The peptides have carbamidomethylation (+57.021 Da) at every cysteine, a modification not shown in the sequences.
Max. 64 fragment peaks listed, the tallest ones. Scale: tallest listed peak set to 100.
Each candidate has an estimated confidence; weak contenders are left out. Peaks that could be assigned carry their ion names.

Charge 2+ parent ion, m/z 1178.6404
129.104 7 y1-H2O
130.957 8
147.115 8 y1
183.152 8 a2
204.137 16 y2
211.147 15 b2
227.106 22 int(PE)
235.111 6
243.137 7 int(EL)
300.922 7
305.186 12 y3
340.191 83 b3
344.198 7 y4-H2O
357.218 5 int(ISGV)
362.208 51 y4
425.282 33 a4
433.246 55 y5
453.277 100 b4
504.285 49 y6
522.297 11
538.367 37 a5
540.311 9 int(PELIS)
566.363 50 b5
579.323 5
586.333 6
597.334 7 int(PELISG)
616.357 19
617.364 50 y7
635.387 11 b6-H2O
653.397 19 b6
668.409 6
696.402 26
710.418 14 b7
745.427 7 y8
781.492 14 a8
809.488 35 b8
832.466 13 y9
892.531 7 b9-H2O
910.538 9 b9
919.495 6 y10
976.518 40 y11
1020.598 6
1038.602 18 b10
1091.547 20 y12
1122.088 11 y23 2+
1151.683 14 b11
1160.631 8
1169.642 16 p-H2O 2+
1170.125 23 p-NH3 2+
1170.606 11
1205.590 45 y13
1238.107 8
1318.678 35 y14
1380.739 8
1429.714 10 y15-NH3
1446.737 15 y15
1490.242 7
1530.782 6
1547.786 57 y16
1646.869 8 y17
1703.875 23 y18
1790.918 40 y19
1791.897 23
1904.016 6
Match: LPELISGVTQLNDGSSQLAAGTGK
Chance of being right: 99%
Modified residues: none
Chemical formula: C100H170N28O37
Calculated mass: 2355.2282 Da
Precursor mass error: +16.2 ppm
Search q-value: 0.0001
From protein: YhgE/Pip domain-containing protein (RAK27_01965, A0AAW9K0X0)
Measured neutral mass: 2355.266 Da
Order not shown by the fragments: none

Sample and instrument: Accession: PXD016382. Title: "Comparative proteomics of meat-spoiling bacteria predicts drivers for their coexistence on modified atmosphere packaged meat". Digestion protease: trypsin. Peptides were fragmented with HCD and the spectra were recorded on Q Exactive HF-X.